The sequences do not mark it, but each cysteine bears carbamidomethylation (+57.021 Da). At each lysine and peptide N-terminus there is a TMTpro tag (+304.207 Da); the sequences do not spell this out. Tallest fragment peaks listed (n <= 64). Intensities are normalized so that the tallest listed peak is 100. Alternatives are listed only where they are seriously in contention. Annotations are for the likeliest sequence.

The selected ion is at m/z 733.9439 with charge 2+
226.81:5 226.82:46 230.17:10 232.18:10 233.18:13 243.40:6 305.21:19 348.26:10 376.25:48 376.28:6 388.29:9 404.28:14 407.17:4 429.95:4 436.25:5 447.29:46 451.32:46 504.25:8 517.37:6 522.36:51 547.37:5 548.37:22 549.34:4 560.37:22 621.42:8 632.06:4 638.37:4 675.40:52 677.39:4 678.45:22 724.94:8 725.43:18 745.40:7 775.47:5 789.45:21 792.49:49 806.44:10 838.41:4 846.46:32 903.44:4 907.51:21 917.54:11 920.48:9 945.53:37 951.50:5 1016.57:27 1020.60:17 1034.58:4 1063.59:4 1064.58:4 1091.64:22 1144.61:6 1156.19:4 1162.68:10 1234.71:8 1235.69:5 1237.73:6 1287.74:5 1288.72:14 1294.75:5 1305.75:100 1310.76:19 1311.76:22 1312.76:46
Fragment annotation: 451.32 = y1 +K; 522.36 = y2 +A; 621.42 = y3 +V; 678.45 = y4 +G; 792.49 = y5 +N; 907.51 = y6 +D; 1020.60 = y7 +L; 1091.64 = y8 +A; 376.25 = b1 +A; 447.29 = b2 +A; 560.37 = b3 +L; 675.40 = b4 +D; 789.45 = b5 +N; 846.46 = b6 +G; 945.53 = b7 +V; 1016.57 = b8 +A; 775.47 = y5-NH3; 348.26 = a1; 917.54 = a7; 724.94 = parent-H2O 2+; 725.43 = parent-NH3 2+; 305.21 = cleaved tag
Peptide call: AALDNGVAK - 0.99
Error: -1.2 ppm
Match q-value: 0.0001
From protein: Probable UDP-glucose 4-epimerase (Bd1678, Q6MMF5)
Location: 109-117
Neutral mass: 1465.873 Da
Residues the ladder does not order: none
Probably co-isolated: VICENPK/2 at m/z 734.43, with 517.37 = b2; 548.37 = y2; 677.39 = b3; 806.44 = b4; 920.48 = b5; 951.50 = y5; 1064.58 = y6

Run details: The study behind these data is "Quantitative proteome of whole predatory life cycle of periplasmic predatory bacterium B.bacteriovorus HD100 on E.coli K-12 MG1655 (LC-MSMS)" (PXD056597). This one is from Bdellovibrio bacteriovorus HD100. Sample details: strain: HD100 and K-12 MG1655; material: cell pellet; genotype: wild type; medium: Ca/HEPES buffer. enzyme=trypsin. These spectra were measured on Orbitrap Fusion Lumos.